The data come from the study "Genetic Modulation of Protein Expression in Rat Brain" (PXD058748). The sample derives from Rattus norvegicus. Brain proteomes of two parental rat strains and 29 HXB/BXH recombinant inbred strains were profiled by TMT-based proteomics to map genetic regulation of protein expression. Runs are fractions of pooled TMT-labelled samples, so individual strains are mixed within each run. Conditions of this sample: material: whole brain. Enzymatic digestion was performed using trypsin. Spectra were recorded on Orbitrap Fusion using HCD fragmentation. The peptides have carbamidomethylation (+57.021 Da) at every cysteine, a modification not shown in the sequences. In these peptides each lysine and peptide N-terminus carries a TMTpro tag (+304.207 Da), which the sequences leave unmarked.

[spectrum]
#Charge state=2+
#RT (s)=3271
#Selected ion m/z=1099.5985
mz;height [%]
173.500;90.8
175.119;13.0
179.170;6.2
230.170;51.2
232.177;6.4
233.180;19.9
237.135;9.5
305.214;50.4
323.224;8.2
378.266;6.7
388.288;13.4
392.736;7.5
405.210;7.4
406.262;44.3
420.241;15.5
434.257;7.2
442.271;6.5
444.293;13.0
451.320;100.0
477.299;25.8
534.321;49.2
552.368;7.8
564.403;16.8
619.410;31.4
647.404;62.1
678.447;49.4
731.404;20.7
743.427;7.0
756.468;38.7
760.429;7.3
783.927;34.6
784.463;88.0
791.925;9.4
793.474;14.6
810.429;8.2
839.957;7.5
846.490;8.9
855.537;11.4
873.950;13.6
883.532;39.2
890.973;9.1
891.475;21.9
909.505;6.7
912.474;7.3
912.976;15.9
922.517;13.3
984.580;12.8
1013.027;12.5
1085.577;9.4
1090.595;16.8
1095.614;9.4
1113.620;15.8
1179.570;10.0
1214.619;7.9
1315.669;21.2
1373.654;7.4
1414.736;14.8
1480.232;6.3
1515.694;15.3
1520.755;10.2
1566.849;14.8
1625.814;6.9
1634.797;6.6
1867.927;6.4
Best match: TAGLHVTEYEDNLK
Chance of being right: 0.99
Modifications: only the fixed ones; Molecular formula: C85[13C]14H158N20[15N]4O31; Precursor mass error: -2.3 ppm; Explained intensity: 59%; Backbone bonds with an ion: 13 of 13; Protein match: Electron transfer flavoprotein-ubiquinone oxidoreductase, mitochondrial (Etfdh, Q6UPE1); Neutral mass: 2197.182 Da; Order not shown by the fragments: none
Fragment matches: 451.320 (y1), 564.403 (y2), 678.447 (y3), 793.474 (y4), 922.517 (y5), 1085.577 (y6), 1214.619 (y7), 1315.669 (y8), 1414.736 (y9), 406.262 (b1), 477.299 (b2), 534.321 (b3), 647.404 (b4), 784.463 (b5), 883.532 (b6), 984.580 (b7), 1113.620 (b8), 1520.755 (b11), 1634.797 (b12), 1095.614 (b8-H2O), 378.266 (a1), 619.410 (a4), 756.468 (a5), 855.537 (a6), 1090.595 (precursor-H2O(2+)), 237.135 (int. HV), 305.214 (cleaved tag)